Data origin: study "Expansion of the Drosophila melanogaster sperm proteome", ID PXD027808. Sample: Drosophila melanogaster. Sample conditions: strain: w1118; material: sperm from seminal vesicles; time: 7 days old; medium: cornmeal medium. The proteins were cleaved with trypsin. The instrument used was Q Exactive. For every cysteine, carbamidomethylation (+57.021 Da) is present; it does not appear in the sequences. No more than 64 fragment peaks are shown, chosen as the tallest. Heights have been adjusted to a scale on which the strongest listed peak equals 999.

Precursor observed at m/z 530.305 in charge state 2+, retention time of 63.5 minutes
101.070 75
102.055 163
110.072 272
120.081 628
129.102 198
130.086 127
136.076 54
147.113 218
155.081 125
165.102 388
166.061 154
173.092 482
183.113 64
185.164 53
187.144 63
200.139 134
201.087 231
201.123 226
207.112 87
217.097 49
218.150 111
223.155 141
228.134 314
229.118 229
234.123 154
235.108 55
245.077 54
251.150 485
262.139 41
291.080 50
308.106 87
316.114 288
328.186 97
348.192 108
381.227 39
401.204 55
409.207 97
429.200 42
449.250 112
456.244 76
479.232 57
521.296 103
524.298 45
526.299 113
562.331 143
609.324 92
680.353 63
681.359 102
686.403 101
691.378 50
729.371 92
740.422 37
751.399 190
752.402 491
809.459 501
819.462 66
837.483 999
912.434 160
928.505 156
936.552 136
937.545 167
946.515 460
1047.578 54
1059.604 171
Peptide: LHSFLMIAK
Confidence: 0.99
Mods: none | Formula: C50H82N12O11S | Cleavages seen: 5 of 8 | Species: Drosophila melanogaster | Neutral mass: 1058.595 Da
Annotated peaks:
m/z 110.072: Imm-H
m/z 120.081: Imm-F
m/z 129.102: y1-H2O
m/z 130.086: y1-NH3
m/z 147.113: y1
m/z 200.139: y2-H2O
m/z 201.123: y2-NH3
m/z 218.150: y2
m/z 223.155: a2
m/z 234.123: b4-H2O++
m/z 251.150: b2
m/z 348.192: SFL internal
m/z 479.232: SFLM internal
m/z 521.296: parent-H2O++
m/z 729.371: b6
m/z 809.459: y7
m/z 928.505: y8-H2O
m/z 946.515: y8
m/z 1059.604: parent
Apparently also in the isolation window: AEDLVQVPTLHIEK, charge 3, m/z 531.30; its peaks: b2 201.087, b3 316.114, b4 429.200, y4 526.299, y7 837.483, y8 936.552